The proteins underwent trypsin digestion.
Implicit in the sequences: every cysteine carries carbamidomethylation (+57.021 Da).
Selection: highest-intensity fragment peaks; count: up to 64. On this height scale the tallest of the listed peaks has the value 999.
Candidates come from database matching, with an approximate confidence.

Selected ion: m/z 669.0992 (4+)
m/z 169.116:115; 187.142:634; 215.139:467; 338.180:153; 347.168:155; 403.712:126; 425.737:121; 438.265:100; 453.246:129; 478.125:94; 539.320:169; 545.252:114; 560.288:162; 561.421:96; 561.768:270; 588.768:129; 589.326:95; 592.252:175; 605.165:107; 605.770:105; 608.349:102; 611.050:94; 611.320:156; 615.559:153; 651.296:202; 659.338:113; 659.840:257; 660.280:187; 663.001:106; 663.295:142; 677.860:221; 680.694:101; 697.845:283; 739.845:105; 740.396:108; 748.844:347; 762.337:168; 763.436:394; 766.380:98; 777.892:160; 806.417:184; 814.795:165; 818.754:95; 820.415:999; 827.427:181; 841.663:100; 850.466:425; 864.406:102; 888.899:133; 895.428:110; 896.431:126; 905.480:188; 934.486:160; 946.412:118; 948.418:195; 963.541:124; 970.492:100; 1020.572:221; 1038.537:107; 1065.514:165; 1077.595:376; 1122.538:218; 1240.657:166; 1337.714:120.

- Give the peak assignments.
  763.436 y6, 850.466 y7, 425.737 y7^2, 1020.572 y9, 1077.595 y10, 1240.657 y11, 1337.714 y12, 777.892 y14^2, 827.427 y15^2, 934.486 y17^2, 1038.537 y19^2, 820.415 y23^3, 215.139 b2, 806.417 b8, 403.712 b8^2, 187.142 a2

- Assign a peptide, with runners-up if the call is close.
  ITPATNHATIVCGPYGGISPLDYKK
Confidence: confident

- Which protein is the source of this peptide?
  SAG-related sequence SRS29A (SRS29A, S8GAG4), residues 207 to 231.

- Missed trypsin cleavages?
  Yes; the enzyme missed 1, after K24.